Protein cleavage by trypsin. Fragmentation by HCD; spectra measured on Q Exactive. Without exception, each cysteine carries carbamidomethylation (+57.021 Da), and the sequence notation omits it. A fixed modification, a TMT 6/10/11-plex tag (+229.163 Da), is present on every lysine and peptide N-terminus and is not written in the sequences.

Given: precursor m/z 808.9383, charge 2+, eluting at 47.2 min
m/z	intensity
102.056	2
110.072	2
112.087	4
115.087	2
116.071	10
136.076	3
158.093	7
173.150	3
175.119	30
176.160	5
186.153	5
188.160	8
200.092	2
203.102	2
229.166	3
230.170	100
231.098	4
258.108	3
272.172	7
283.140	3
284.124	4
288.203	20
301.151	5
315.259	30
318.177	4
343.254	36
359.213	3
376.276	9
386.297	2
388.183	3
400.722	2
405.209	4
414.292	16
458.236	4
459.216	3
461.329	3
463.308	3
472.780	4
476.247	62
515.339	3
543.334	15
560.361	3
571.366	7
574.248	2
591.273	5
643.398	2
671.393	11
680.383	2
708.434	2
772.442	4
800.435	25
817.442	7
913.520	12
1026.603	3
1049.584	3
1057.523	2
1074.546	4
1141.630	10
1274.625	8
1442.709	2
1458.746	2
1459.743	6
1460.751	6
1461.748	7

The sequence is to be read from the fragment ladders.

Precursor: m/z 808.9383; charge: 2+; neutral mass: 1615.862 Da.

The y ladder begins at 19.018 (water plus a proton) and is read from the C-terminus:
y1 175.119: +156.101 = R
y2 318.177: +143.058 = E(+14.02)
y3 405.209: +87.032 = S
y4 476.247: +71.038 = A
y5 591.273: +115.026 = D
y7 817.442: +226.169 = a mass that would fit L/I + L/I
y9 1074.546: +257.104 = a gap that may be A + W, or E + Q (this step gives no order)
y11 1274.625: +200.079 = a gap that may be A + E (this step gives no order)
Step from the last y ion to MH+: 342.24 = L/I with the terminal +229.16

b series, reading in from the N-terminus, initial value a proton (1.007):
b1 343.254: +342.247 = L/I with the terminal +229.16
b2 414.292: +71.038 = A
b3 543.334: +129.042 = E
b4 671.393: +128.059 = Q
b5 800.435: +129.042 = E
b6 913.520: +113.085 = L/I
b7 1026.603: +113.083 = L/I
b8 1141.630: +115.027 = D

Match: IAEQELLDASE(+14.02)R, calculated mass 1615.862 Da. The ladders do not distinguish L from I.

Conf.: highly likely
Peaks accounted for: 175.12 = y1, 318.18 = y2, 405.21 = y3, 476.25 = y4, 591.27 = y5, 817.44 = y7, 1074.55 = y9, 1274.63 = y11, 343.25 = b1, 414.29 = b2, 543.33 = b3, 671.39 = b4, 800.44 = b5, 913.52 = b6, 1026.60 = b7, 1141.63 = b8, 158.09 = y1-NH3, 301.15 = y2-NH3, 388.18 = y3-NH3, 458.24 = y4-H2O, 459.22 = y4-NH3, 574.25 = y5-NH3, 1057.52 = y9-NH3, 315.26 = a1, 386.30 = a2, 515.34 = a3, 643.40 = a4, 772.44 = a5, 203.10 = internal-SE(+14.02)-CO, 231.10 = internal-SE(+14.02), 258.11 = internal-EQ, 102.06 = immonium E, 112.09 = immonium R-NH3, 230.17 = tag ion